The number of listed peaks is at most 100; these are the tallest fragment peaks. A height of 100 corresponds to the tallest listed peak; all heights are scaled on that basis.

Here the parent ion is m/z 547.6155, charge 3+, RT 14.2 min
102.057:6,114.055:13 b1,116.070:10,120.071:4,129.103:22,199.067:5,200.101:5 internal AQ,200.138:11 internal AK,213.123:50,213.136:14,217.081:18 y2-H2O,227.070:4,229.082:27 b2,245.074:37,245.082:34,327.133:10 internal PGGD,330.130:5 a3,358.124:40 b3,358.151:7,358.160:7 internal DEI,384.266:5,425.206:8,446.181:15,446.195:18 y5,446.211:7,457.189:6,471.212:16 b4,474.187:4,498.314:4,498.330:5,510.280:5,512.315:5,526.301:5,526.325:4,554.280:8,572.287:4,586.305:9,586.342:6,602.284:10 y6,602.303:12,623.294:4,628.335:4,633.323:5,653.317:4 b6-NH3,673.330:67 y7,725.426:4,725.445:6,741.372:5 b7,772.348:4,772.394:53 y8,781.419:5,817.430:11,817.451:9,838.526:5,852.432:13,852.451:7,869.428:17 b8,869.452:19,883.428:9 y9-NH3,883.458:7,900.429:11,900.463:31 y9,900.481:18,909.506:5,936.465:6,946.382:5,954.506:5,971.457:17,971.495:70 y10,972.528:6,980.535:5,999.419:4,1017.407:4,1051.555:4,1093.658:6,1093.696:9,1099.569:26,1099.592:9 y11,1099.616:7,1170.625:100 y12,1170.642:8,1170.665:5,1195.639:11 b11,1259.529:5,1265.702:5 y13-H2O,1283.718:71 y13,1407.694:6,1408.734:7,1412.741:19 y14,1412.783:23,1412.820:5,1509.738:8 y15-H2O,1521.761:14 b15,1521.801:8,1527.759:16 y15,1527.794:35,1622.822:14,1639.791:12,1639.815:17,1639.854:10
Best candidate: (+42.01)-ADEIAKAQVARPGGDT - 0.99
PTMs: acetylation on the N-terminus; Elemental formula: C68H113N21O26; Explained intensity: 50%; Cleavages seen: 12 of 15; From protein: Adenosine 5'-monophosphoramidase HINT1 (HINT1, P49773); Precursor neutral mass: 1639.825 Da

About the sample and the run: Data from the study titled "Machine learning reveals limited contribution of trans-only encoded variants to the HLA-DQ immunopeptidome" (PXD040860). The biological material was derived from Homo sapiens. Conditions of this sample: run type: fraction series; strain: IHW09090; material: HLA-homozygous B lymphoblastoid cells; medium: RPMI with 15% fetal bovine serum and sodium pyruvate; extract: HLA-DQ-bound peptides (SPVL3 antibody affinity eluate); fraction: RP-HPLC fraction 18. Keep in mind that nobody digested this sample with a protease before measuring it. Spectrometer: TripleTOF 5600.